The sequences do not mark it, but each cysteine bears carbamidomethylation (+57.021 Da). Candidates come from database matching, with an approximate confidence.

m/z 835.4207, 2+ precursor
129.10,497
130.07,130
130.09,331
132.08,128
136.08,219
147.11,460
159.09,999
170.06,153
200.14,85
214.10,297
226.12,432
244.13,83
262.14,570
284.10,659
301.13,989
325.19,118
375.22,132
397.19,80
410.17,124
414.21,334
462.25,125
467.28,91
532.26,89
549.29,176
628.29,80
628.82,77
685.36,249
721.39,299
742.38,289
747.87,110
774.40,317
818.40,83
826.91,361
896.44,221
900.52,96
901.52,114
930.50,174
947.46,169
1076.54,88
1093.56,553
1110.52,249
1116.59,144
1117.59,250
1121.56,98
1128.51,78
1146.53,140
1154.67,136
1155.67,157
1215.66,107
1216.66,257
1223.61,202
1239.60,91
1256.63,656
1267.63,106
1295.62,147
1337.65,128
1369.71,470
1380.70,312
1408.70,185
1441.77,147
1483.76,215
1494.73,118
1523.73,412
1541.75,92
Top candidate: WNLYYRPQSSLDK
Conf.: confident
PTMs: none
Calculated mass: 1668.8260 Da
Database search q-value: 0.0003
Precursor neutral mass: 1668.827 Da
Ions assigned: 147.11 y1 | 262.14 y2 | 375.22 y3 | 462.25 y4 | 549.29 y5 | 774.40 y7 | 930.50 y8 | 1093.56 y9 | 1256.63 y10 | 628.82 y10++ | 1369.71 y11 | 685.36 y11++ | 1483.76 y12 | 742.38 y12++ | 301.13 b2 | 414.21 b3 | 896.44 b6 | 1121.56 b8 | 1295.62 b10 | 1408.70 b11 | 1523.73 b12 | 129.10 y1-H2O | 130.09 y1-NH3 | 244.13 y2-H2O | 532.26 y5-NH3 | 1076.54 y9-NH3 | 1239.60 y10-NH3 | 284.10 b2-NH3 | 397.19 b3-NH3 | 1267.63 a10 | 1380.70 a11 | 826.91 prec-NH3++ | 226.12 internal PQ | 628.29 internal PQSSLD | 136.08 Imm-Y | 159.09 Imm-W

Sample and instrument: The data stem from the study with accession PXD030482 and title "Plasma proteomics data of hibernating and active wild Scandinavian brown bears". The sample was taken from Ursus arctos arctos. Recorded for this sample: material: blood plasma (EDTA); extract: 50K MWCO filter permeate. The peptides result from digestion with trypsin. The measurements used Q Exactive HF as the mass spectrometer and HCD for fragmentation.